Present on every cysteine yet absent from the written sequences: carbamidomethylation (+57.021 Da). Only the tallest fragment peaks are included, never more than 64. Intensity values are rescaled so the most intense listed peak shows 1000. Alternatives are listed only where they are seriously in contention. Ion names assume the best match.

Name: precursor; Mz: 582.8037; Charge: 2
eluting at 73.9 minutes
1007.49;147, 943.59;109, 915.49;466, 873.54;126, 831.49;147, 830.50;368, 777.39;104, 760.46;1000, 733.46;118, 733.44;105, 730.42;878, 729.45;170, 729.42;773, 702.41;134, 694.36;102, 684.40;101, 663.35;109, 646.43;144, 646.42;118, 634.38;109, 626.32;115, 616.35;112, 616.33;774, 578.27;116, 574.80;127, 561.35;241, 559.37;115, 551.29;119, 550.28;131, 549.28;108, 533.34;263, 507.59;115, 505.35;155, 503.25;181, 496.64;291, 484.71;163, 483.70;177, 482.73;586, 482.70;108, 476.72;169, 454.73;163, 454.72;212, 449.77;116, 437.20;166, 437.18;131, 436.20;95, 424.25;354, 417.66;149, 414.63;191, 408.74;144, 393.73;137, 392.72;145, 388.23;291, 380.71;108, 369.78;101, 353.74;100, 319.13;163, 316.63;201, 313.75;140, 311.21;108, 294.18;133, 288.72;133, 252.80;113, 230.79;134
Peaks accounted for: -
Ranked matches: none found

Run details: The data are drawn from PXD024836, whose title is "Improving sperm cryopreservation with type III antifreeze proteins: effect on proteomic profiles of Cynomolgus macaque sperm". The protein sample was treated with trypsin for digestion. Tandem mass spectra were obtained on timsTOF Pro.